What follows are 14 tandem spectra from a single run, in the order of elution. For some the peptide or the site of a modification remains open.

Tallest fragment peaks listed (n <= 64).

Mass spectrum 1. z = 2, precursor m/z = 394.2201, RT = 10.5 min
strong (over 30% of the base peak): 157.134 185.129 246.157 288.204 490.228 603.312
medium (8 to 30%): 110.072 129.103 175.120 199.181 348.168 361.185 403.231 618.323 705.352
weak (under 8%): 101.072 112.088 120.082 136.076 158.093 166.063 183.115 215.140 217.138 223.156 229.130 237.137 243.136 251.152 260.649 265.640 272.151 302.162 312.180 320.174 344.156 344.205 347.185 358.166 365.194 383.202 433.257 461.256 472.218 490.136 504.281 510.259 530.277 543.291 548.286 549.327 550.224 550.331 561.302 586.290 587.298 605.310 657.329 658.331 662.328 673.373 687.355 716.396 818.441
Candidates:
  ALIEDAR - very high, 99%
Chemical formula: C33H58N10O12
Calculated monoisotopic mass: 786.4236 Da
Mass error: +2.6 ppm
Backbone bonds with an ion: 6 of 6
Taxon: Acididesulfobacillus acetoxydans
Fragment annotation: 112.088: Imm-R-NH3 | 157.134: a2 | 158.093: y1-NH3 | 175.120: y1 | 185.129: b2 | 215.140: int IE-CO | 229.130: y2-NH3 | 243.136: int IE | 246.157: y2 | 302.162: y5++ | 344.156: y3-NH3 | 361.185: y3 | 472.218: y4-H2O | 490.228: y4 | 586.290: y5-NH3 | 603.312: y5 | 716.396: y6
Probable second peptide in the scan: QVHLSGGTDLR [z=3] - 288.204: y2 | 365.194: b3 | 403.231: y3 | 504.281: y4 | 561.302: y5 | 618.323: y6 | 705.352: y7 | 818.441: y8

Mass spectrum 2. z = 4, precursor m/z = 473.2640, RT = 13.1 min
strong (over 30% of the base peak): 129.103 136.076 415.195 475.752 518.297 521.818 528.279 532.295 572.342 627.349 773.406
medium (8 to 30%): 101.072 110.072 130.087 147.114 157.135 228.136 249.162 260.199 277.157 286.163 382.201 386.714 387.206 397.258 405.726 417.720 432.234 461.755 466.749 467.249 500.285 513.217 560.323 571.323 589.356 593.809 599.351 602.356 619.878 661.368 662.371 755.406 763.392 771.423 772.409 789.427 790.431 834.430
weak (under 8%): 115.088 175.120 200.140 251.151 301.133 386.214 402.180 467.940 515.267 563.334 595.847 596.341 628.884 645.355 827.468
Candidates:
  RHTRPSQSLPQGGIVEK - high, 90%
Chemical formula: C80H136N28O25
Calculated monoisotopic mass: 1889.0231 Da
Mass error: +2.0 ppm
Backbone bonds with an ion: 5 of 16
Taxon: Acididesulfobacillus acetoxydans
Fragment annotation: 101.072: Imm-Q | 110.072: Imm-H | 129.103: y1-H2O | 130.087: y1-NH3 | 147.114: y1 | 228.136: int GGI | 405.726: y8-NH3++ | 432.234: b7++ | 466.749: b8-H2O++ | 467.249: b8-H2O++ iso1 | 475.752: b8++ | 532.295: b9++ | 602.356: y6 | 661.368: y13-H2O++ | 790.431: y15-NH3++ | 827.468: y8
Probable second peptide in the scan: REEIVQTYHLK [z=3] - 260.199: y2 | 397.258: y3 | 415.195: b3 | 528.279: b4 | 560.323: y4 | 627.349: b5 | 755.406: b6 | 789.427: y6

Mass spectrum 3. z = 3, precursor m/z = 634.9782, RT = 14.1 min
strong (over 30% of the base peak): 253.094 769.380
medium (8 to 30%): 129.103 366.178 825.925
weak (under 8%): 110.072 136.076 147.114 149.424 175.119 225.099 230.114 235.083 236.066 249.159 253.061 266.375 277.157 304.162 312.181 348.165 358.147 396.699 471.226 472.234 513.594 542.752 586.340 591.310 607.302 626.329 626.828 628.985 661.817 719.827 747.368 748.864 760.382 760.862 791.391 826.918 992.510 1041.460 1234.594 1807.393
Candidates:
  DHIPTYKAADRMAEER - high, 90%
Chemical formula: C80H127N25O27S
Calculated monoisotopic mass: 1901.9054 Da
Mass error: +3.9 ppm
Backbone bonds with an ion: 5 of 15
Taxon: Acididesulfobacillus acetoxydans
Fragment annotation: 110.072: Imm-H | 136.076: Imm-Y | 175.119: y1 | 225.099: a2 | 235.083: b2-H2O | 253.094: b2 | 304.162: y2 | 348.165: b3-H2O | 366.178: b3 | 628.985: precursor-H2O+++ | 661.817: y11-NH3++ | 760.382: y13-H2O++ | 760.862: y13-NH3++ | 769.380: y13++ | 791.391: y6 | 825.925: y14++

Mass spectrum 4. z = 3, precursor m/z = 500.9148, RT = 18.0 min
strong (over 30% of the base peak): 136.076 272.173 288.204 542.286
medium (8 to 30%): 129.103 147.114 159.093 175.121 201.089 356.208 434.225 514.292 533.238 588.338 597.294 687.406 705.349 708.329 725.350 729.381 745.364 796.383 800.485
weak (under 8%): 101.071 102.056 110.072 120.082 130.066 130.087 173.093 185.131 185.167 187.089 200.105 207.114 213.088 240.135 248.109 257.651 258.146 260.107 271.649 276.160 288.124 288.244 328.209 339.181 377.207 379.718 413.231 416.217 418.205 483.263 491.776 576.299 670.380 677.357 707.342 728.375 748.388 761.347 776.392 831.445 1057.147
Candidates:
  RGAAWYAQYGTEK - very high, 99%
Chemical formula: C68H97N19O20
Calculated monoisotopic mass: 1499.7157 Da
Mass error: +4.6 ppm
Backbone bonds with an ion: 9 of 12
Taxon: Acididesulfobacillus acetoxydans
Fragment annotation: 101.071: Imm-Q | 102.056: Imm-E | 129.103: y1-H2O | 130.066: y2-NH3++ | 130.087: y1-NH3 | 136.076: Imm-Y | 147.114: y1 | 159.093: Imm-W | 200.105: int GAA | 258.146: y2-H2O | 271.649: b5++ | 276.160: y2 | 288.124: int GTE | 339.181: b4-NH3 | 356.208: b4 | 377.207: y3 | 416.217: y4-H2O | 434.225: y4 | 514.292: a5 | 542.286: b5 | 597.294: y5 | 677.357: a6 | 705.349: b6 | 707.342: y6-H2O | 708.329: y6-NH3 | 725.350: y6 | 776.392: b7 | 796.383: y7

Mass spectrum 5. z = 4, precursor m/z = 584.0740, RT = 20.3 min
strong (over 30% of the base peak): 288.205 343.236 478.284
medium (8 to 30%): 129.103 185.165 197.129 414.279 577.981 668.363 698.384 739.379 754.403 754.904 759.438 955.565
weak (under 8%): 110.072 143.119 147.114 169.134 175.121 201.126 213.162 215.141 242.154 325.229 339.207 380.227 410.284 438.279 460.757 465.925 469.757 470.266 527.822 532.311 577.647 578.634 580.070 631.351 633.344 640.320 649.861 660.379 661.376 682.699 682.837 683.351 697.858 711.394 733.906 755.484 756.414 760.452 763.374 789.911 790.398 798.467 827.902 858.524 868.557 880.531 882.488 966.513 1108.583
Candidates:
  ERAPEGVKAPETGLPERLDLR - high, 90%
Chemical formula: C100H169N31O33
Calculated monoisotopic mass: 2332.2499 Da
Mass error: +7.3 ppm
Backbone bonds with an ion: 8 of 20
Taxon: Acididesulfobacillus acetoxydans
Fragment annotation: 175.121: y1 | 288.205: y2 | 460.757: b9-H2O++ | 465.925: y12+++ | 469.757: b9++ | 532.311: y14+++ | 633.344: b12++ | 640.320: b6 | 649.861: y11++ | 682.699: b19+++ | 698.384: y12++ | 733.906: y13++ | 739.379: b7

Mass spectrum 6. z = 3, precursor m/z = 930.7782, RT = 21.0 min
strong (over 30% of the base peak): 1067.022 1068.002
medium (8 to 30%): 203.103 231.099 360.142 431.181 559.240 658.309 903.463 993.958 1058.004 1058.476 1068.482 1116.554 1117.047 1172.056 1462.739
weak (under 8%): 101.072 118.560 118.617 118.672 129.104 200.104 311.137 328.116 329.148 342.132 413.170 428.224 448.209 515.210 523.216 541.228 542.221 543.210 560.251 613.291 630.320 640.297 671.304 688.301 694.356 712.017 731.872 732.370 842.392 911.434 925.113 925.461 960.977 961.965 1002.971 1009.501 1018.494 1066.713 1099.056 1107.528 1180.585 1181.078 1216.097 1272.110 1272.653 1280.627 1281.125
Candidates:
  TEEAQVPDDSGAKPENLSLDREFDK - high, 90%
Chemical formula: C117H184N32O47
Calculated monoisotopic mass: 2789.2992 Da
Mass error: +4.9 ppm
Backbone bonds with an ion: 11 of 24
Taxon: Acididesulfobacillus acetoxydans
Fragment annotation: 101.072: Imm-Q | 129.104: y1-H2O | 200.104: int AQ | 203.103: a2 | 231.099: b2 | 311.137: int EAQ-H2O | 328.116: int PDD | 329.148: int EAQ | 342.132: b3-H2O | 360.142: b3 | 413.170: b4-H2O | 431.181: b4 | 541.228: b5-H2O | 542.221: b5-NH3 | 543.210: int PDDSGA | 559.240: b5 | 640.297: b6-H2O | 658.309: b6 | 694.356: y5 | 731.872: y12++ | 732.370: y12++ iso1 | 903.463: y16++ | 925.113: precursor-NH3+++ | 960.977: y17++ | 1009.501: y8 | 1018.494: y18++ | 1058.004: y19-H2O++ | 1067.022: y19++ | 1116.554: y20++ | 1117.047: y20++ iso1 | 1172.056: y21-NH3++ | 1180.585: y21++ | 1181.078: y21++ iso1 | 1216.097: y22++ | 1272.110: y23-NH3++ | 1280.627: y23++ | 1281.125: y23++ iso1 | 1462.739: y12

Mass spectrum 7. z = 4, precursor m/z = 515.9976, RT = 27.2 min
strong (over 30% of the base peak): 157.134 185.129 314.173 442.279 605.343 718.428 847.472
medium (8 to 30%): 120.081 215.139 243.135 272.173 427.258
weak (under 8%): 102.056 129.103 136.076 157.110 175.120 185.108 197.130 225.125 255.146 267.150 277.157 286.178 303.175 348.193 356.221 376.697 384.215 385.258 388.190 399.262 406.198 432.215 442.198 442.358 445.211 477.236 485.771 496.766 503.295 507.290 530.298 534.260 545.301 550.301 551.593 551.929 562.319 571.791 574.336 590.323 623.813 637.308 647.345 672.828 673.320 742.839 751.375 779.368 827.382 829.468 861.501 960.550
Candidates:
  FFNPAEWSHGHPSFAMAK - low, 60%
  another sequence or form - low, 40%
Fragment annotation: 102.056: Imm-E | 120.081: Imm-F | 129.103: y1-H2O | 267.150: a2 | 551.593: y15+++ | 551.929: y15+++ iso1 | 637.308: y6-NH3 | 742.839: y13++ | 751.375: y7
Probable second peptide in the scan: ALELYGIPR [z=2] - 175.120: y1 | 185.129: b2 | 272.173: y2 | 314.173: b3 | 385.258: y3 | 427.258: b4 | 442.279: y4 | 605.343: y5 | 647.345: b6 | 718.428: y6 | 847.472: y7 | 960.550: y8

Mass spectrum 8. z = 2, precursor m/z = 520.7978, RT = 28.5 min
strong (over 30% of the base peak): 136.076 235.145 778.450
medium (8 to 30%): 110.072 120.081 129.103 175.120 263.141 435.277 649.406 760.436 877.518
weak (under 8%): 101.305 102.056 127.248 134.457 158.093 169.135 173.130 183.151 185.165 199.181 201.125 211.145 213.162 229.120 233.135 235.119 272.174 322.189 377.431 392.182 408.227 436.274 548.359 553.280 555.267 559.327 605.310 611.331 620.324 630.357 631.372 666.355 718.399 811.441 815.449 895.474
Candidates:
  YVETLIFR - very high, 99%
Chemical formula: C50H77N11O13
Calculated monoisotopic mass: 1039.5702 Da
Mass error: +10.4 ppm
Backbone bonds with an ion: 7 of 7
Taxon: Acididesulfobacillus acetoxydans
Fragment annotation: 102.056: Imm-E | 120.081: Imm-F | 136.076: Imm-Y | 158.093: y1-NH3 | 175.120: y1 | 201.125: int VE-CO | 229.120: int VE | 235.145: a2 | 263.141: b2 | 322.189: y2 | 392.182: b3 | 435.277: y3 | 548.359: y4 | 649.406: y5 | 760.436: y6-H2O | 778.450: y6 | 877.518: y7

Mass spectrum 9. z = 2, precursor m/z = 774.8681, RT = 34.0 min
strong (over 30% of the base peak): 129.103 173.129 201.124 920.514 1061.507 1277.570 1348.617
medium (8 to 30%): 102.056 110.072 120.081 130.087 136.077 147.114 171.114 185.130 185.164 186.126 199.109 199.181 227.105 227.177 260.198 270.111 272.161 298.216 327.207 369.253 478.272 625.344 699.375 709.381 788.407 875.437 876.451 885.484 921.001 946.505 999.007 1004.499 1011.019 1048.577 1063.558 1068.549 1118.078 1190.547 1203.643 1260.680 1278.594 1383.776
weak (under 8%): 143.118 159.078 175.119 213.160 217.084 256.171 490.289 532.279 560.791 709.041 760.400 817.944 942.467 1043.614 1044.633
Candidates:
  SIASEGESYFSMIK - very high, 99%
Chemical formula: C68H105N15O24S
Calculated monoisotopic mass: 1547.7178 Da
Mass error: +2.5 ppm
Backbone bonds with an ion: 10 of 13
Taxon: Acididesulfobacillus acetoxydans
Fragment annotation: 102.056: Imm-E | 120.081: Imm-F | 129.103: y1-H2O | 130.087: y1-NH3 | 136.077: Imm-Y | 147.114: y1 | 159.078: int AS | 173.129: a2 | 185.130: int IA | 201.124: b2 | 217.084: int SE | 260.198: y2 | 272.161: b3 | 478.272: y4 | 625.344: y5 | 788.407: y6 | 875.437: y7 | 1061.507: y9 | 1190.547: y10 | 1277.570: y11 | 1348.617: y12
Probable second peptide in the scan: TPKLDELEHGPWPSFVTEIK [z=3] - 199.109: b2 | 327.207: b3 | 490.289: y4 | 920.514: y8 | 1203.643: y10

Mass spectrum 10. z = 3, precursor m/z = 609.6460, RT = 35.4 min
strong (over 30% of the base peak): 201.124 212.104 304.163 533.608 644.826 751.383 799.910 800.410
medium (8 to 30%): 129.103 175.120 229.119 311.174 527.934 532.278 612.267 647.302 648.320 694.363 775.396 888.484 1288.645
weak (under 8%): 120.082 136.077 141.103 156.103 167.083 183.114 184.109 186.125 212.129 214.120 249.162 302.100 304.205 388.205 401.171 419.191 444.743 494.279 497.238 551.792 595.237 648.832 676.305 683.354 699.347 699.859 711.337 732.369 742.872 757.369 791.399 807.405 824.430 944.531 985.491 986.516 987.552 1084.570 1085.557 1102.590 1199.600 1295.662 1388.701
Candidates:
  DIPNVGEDVLKDLDER - very high, 99%
Chemical formula: C77H127N21O30
Calculated monoisotopic mass: 1825.9058 Da
Mass error: +5.7 ppm
Backbone bonds with an ion: 13 of 15
Taxon: Acididesulfobacillus acetoxydans
Fragment annotation: 175.120: y1 | 184.109: int PN-CO | 186.125: int NV-CO | 201.124: a2 | 212.104: int PN | 214.120: int NV | 229.119: b2 | 302.100: int GED | 304.163: y2 | 311.174: int PNV | 388.205: y6++ | 401.171: int VGED | 419.191: y3 | 444.743: y7++ | 494.279: y8++ | 497.238: int PNVGE | 532.278: y4 | 533.608: y14+++ | 551.792: y9++ | 612.267: int PNVGED | 644.826: y11++ | 647.302: y5 | 694.363: y12++ | 742.872: y13-NH3++ | 751.383: y13++ | 775.396: y6 | 791.399: y14-NH3++ | 799.910: y14++ | 800.410: y14++ iso1 | 888.484: y7 | 987.552: y8 | 1084.570: y9-H2O | 1085.557: y9-NH3 | 1102.590: y9 | 1288.645: y11 | 1295.662: b12

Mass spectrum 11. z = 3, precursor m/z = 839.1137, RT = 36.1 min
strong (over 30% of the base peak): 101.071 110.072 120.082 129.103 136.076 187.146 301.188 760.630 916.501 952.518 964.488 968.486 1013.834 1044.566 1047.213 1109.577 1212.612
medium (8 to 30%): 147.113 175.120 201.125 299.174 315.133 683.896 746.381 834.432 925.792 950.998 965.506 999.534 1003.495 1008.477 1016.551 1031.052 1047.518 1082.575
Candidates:
  LGQEGQAGLLALNYLDLSSRDPGK - high, 90%
Chemical formula: C109H179N31O37
Calculated monoisotopic mass: 2514.3078 Da
Mass error: +4.6 ppm
Backbone bonds with an ion: 6 of 23
Taxon: Acididesulfobacillus acetoxydans
Fragment annotation: 101.071: Imm-Q | 129.103: y1-H2O | 136.076: Imm-Y | 147.113: y1 | 299.174: b3 | 301.188: y3 | 315.133: int GQE | 746.381: y7 | 916.501: y17++ | 1044.566: y20++

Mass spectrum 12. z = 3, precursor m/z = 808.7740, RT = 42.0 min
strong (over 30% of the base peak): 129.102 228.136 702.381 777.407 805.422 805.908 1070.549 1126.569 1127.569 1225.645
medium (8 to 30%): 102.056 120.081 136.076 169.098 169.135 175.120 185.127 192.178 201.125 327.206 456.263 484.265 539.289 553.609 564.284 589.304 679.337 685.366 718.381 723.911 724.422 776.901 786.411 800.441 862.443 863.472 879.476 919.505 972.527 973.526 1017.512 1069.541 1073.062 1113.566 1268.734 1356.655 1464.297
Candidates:
  INVFDILGPVMVGPSSSHTAGAVR - high, 90%
Chemical formula: C107H174N30O32S
Calculated monoisotopic mass: 2423.2631 Da
Mass error: +15.3 ppm
Backbone bonds with an ion: 11 of 23
Taxon: Acididesulfobacillus acetoxydans
Fragment annotation: 120.081: Imm-F | 175.120: y1 | 228.136: b2 | 327.206: b3 | 456.263: b4-H2O | 484.265: int PVMVG | 589.304: b5 | 685.366: b6-NH3 | 702.381: b6 | 776.901: y16++ | 777.407: y16++ iso1 | 805.422: y17++ | 1069.541: y11 | 1126.569: y12 | 1127.569: y12 iso1 | 1225.645: y13 | 1356.655: y14

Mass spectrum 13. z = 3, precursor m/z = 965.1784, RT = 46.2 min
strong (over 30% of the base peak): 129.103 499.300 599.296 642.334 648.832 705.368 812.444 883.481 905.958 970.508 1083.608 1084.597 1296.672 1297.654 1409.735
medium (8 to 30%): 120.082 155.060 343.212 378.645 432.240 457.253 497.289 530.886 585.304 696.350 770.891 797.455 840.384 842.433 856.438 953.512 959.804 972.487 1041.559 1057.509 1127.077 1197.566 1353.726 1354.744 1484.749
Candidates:
  RAGITPEEVDEVIMGNVLSAGLGQNPAR - very high, 99%
Chemical formula: C122H205N37O42S
Calculated monoisotopic mass: 2892.4764 Da
Mass error: +12.8 ppm
Backbone bonds with an ion: 14 of 27
Taxon: Acididesulfobacillus acetoxydans
Fragment annotation: 343.212: y3 | 457.253: y4 | 499.300: b5 | 585.304: y5 | 599.296: b11++ | 642.334: y6 | 648.832: b12++ | 696.350: b13-H2O++ | 705.368: b13++ | 770.891: b14++ | 812.444: y8 | 883.481: y9 | 905.958: b17++ | 953.512: b9 | 970.508: y10 | 1083.608: y11 | 1197.566: b11 | 1296.672: y25-NH3++ | 1353.726: y14 | 1409.735: b13 | 1484.749: y15

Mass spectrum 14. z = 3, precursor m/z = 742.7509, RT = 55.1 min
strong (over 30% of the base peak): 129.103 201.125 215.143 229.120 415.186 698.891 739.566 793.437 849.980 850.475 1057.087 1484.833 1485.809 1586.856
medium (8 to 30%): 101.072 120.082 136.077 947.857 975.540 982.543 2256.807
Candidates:
  IDGELITPGEILEKIREVMA - high, 90%
Chemical formula: C98H168N24O32S
Calculated monoisotopic mass: 2225.1977 Da
Mass error: +14.9 ppm
Backbone bonds with an ion: 7 of 19
Taxon: Acididesulfobacillus acetoxydans
Fragment annotation: 201.125: a2 | 215.143: int IT | 229.120: b2 | 415.186: b4 | 793.437: y14++ | 849.980: y15++ | 850.475: y15++ iso1 | 975.540: y8 | 1057.087: y19++ | 1484.833: y13

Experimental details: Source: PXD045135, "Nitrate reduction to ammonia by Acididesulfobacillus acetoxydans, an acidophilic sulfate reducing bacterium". Taxon: Acididesulfobacillus acetoxydans. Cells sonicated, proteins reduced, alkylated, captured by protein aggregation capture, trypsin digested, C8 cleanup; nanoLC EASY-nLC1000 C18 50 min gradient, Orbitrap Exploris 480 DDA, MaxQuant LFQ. Sample conditions: strain: DSM 29876; material: cells; medium: anoxic basal medium with glycerol and yeast extract; time: mid-exponential phase; treatment: nitrate as electron acceptor (20 mM nitrate). The proteins underwent trypsin digestion. MS instrument: Orbitrap Exploris 480 | fragmentation: HCD.